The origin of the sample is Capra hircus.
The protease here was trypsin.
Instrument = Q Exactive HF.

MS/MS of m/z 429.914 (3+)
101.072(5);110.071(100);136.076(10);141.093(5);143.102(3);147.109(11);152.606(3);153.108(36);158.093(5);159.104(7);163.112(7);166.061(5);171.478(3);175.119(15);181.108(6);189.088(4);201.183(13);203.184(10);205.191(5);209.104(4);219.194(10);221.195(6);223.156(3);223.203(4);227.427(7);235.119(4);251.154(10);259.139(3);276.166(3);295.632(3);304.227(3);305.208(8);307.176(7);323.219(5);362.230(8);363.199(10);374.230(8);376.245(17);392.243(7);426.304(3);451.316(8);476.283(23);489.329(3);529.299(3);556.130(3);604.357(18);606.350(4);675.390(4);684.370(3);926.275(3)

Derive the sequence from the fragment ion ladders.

The precursor at m/z 429.914 with charge 3+ has a neutral mass of 1286.720 Da.

With water plus a proton (19.018) as the starting point, the y ladder from the C-terminus reads:
y1 175.119: +156.101 = R
y2 276.166: +101.047 = T
y3 363.199: +87.033 = S
y4 476.283: +113.084 = L/I
y6 684.370: +208.087 = a gap that could be A + H
The gap from the last y ion to the whole peptide (MH+) is 603.36, which corresponds to a gap that could be L/I + W, after taking off the terminal +304.21

b ladder, starting at 1.007 for a proton, read from the N-terminus:
b1 376.245: +375.238 = A with the terminal +304.21
b2 489.329: +113.084 = L/I
b3 604.357: +115.028 = D
b4 675.390: +71.033 = A

Joining the ladders at b 675.390 and y 476.283: 137.06 = H

The spectrum is assigned to (+304.21)-ALDAHLSTR, calculated mass 1286.725 Da. Note that the steps do not separate L from I.

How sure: 99%
Annotation: 175.119 (y1 +R), 276.166 (y2 +T), 363.199 (y3 +S), 476.283 (y4 +L), 307.176 (y5++ +H), 684.370 (y6 +A), 376.245 (b1 +(+304.21)-A), 489.329 (b2 +L), 604.357 (b3 +D), 675.390 (b4 +A), 158.093 (y1-NH3), 259.139 (y2-NH3), 181.108 (int. AH-CO), 189.088 (int. ST), 209.104 (int. AH), 110.071 (immonium H)